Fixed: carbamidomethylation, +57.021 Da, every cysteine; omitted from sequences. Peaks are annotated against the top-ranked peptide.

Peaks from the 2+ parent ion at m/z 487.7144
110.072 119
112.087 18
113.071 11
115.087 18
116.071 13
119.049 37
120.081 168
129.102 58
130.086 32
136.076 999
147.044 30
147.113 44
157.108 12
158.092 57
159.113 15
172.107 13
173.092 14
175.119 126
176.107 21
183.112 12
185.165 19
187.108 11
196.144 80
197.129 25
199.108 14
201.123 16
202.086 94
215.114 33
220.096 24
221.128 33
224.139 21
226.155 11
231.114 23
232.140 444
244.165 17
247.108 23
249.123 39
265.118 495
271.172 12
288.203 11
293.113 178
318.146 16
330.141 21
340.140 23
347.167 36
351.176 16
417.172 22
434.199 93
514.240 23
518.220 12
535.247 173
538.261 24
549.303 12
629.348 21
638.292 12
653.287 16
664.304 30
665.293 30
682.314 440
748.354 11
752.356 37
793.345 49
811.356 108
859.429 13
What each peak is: 175.12 [y1 +R] | 232.14 [y2 +G] | 347.17 [y3 +D] | 434.20 [y4 +S] | 535.25 [y5 +T] | 682.31 [y6 +F] | 811.36 [y7 +E] | 293.11 [b2 +YE] | 157.11 [y1-18] | 158.09 [y1-17] | 215.11 [y2-17] | 330.14 [y3-17] | 417.17 [y4-17] | 518.22 [y5-17] | 664.30 [y6-18] | 665.29 [y6-17] | 793.35 [y7-18] | 265.12 [a2] | 221.13 [int. FT-28] | 231.11 [int. FT-18] | 249.12 [int. FT] | 112.09 [imm(R-17)] | 120.08 [imm(F)] | 136.08 [imm(Y)]
First choice: YEFTSDGR - 99%
Modifications: none; Error: +0.1 ppm; Matched intensity: 78%; Bonds covered: 7 of 7; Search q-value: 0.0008; Measured neutral mass: 973.414 Da

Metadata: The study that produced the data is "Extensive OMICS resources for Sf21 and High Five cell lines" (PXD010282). Organisms in this study: Spodoptera frugiperda and Trichoplusia ni. The proteins had been digested by trypsin. Multiply charged fragments may be listed at their singly charged m/z, since the data were charge-deconvoluted.